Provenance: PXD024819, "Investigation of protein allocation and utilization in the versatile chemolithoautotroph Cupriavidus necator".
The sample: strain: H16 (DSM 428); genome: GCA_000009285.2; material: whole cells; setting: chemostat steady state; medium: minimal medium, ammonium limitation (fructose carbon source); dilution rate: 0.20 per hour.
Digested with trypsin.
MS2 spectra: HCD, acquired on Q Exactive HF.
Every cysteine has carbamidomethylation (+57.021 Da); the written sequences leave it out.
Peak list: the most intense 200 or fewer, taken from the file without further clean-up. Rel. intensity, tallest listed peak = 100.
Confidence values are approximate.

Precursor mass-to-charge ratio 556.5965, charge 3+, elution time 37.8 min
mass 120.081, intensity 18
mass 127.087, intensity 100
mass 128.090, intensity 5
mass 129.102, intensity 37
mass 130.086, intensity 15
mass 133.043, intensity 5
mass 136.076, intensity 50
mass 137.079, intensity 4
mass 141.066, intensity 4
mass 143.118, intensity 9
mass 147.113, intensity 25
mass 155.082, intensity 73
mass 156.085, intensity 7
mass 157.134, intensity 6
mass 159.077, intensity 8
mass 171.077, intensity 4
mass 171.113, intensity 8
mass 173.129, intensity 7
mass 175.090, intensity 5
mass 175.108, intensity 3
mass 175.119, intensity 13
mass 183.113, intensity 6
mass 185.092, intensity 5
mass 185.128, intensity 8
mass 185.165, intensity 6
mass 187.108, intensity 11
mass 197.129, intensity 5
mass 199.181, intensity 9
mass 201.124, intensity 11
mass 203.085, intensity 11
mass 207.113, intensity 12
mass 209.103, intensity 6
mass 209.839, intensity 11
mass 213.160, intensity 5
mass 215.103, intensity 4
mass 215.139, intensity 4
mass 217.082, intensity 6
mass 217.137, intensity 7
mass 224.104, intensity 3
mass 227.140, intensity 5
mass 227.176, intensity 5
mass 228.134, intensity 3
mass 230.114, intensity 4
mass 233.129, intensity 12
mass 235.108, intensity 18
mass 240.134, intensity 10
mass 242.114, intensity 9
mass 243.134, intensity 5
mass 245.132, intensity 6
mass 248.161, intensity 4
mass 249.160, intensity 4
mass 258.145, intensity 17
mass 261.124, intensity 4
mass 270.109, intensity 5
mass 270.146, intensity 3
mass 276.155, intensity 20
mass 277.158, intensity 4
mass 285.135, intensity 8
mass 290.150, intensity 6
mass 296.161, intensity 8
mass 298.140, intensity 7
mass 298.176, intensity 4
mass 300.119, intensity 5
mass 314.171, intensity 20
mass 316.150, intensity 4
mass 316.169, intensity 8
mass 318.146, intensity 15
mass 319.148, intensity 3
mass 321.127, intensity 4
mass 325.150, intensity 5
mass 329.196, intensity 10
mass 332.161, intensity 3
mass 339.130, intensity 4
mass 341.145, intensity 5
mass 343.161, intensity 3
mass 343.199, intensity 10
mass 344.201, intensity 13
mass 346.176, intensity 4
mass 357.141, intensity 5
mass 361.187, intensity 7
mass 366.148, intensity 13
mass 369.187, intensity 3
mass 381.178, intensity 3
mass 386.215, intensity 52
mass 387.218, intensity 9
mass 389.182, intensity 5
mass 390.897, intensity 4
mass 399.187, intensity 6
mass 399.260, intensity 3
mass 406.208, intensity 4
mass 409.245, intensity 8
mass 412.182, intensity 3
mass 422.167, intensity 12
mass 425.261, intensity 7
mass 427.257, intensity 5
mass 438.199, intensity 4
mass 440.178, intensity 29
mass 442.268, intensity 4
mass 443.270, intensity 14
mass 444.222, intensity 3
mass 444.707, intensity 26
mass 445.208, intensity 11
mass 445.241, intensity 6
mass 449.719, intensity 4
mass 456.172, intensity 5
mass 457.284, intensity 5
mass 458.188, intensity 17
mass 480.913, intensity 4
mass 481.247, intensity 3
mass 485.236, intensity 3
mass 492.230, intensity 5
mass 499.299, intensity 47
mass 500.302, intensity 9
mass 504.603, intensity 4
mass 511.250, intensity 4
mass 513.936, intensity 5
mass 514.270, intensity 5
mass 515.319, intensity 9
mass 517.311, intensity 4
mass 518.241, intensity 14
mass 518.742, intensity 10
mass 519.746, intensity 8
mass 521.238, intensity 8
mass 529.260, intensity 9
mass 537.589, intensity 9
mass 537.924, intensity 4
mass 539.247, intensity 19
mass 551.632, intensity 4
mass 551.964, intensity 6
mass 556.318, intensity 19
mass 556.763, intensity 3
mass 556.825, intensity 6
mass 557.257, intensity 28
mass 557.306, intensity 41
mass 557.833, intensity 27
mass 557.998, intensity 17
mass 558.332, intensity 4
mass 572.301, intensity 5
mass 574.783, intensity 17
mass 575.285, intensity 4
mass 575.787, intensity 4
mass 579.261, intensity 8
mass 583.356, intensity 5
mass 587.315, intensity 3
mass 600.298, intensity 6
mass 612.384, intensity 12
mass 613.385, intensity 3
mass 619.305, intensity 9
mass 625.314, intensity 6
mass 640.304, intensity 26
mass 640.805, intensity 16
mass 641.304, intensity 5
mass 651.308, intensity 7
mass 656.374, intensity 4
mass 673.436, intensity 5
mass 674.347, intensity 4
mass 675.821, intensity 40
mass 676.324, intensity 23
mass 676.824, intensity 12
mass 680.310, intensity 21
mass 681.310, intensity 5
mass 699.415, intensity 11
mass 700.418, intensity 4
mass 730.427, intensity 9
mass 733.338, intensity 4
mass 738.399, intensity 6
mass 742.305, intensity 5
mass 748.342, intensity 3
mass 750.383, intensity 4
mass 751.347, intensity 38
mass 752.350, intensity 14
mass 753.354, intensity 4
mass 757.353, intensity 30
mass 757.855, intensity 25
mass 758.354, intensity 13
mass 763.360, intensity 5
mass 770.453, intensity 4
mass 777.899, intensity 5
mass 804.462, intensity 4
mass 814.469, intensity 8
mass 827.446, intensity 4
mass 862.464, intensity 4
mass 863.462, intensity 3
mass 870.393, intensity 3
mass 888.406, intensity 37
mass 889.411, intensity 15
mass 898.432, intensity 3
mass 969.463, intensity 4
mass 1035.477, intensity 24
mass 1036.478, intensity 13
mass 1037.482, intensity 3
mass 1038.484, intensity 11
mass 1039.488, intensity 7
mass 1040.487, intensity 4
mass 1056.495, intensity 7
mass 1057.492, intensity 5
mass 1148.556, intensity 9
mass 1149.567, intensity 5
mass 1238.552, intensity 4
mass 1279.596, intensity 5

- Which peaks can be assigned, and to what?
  [(147.113, "y1"), (276.155, "y2"), (492.230, "y4"), (579.261, "y5"), (680.310, "y6"), (751.347, "y7"), (888.406, "y8"), (444.707, "y8++"), (1035.477, "y9"), (518.241, "y9++"), (1148.556, "y10"), (574.783, "y10++"), (1279.596, "y11"), (640.304, "y11++"), (675.821, "y12++"), (757.353, "y13++"), (537.589, "y14+++"), (155.082, "b2"), (318.146, "b3"), (389.182, "b4"), (129.102, "y1-H2O"), (130.086, "y1-NH3"), (258.145, "y2-H2O"), (733.338, "y7-H2O"), (870.393, "y8-H2O"), (748.342, "y13-H2O++"), (127.087, "a2"), (290.150, "a3"), (361.187, "a4"), (175.090, "internal AM-CO"), (203.085, "internal AM"), (207.113, "internal YA-CO"), (209.103, "internal HA"), (217.082, "internal SE"), (217.137, "internal ML-CO"), (233.129, "internal PY-CO"), (235.108, "internal YA"), (245.132, "internal ML"), (261.124, "internal PY"), (285.135, "internal FH"), (316.169, "internal AML"), (332.161, "internal PYA"), (366.148, "internal YAM"), (529.260, "internal MLFH"), (120.081, "immonium F"), (136.076, "immonium Y"), (128.090, "a2 13C"), (137.079, "immonium Y 13C"), (156.085, "b2 13C"), (277.158, "y2 13C"), (319.148, "b3 13C"), (445.208, "y8++ 13C"), (518.742, "y9++ 13C"), (537.924, "y14+++ 13C"), (575.285, "y10++ 13C"), (575.787, "y10++ 13C2"), (640.805, "y11++ 13C"), (641.304, "y11++ 13C2"), (676.324, "y12++ 13C"), (676.824, "y12++ 13C2"), (681.310, "y6 13C"), (752.350, "y7 13C"), (753.354, "y7 13C2"), (757.855, "y13++ 13C"), (758.354, "y13++ 13C2"), (889.411, "y8 13C"), (1036.478, "y9 13C"), (1037.482, "y9 13C2"), (1149.567, "y10 13C")]

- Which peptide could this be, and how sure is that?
  * GPYAMLFHATSSEEK (prob. 99%)
Further peaks fit a co-eluting peptide: IGM[Oxidation]VHALCASLIGPGR (3+, m/z 556.63): b2 171.113, y1 175.119, y3 329.196, y4 386.215, y5 499.299, y6 612.384, b6 625.314, y7 699.415, b7 738.399, y8 770.453, b8 898.432, b9 969.463, b10 1056.495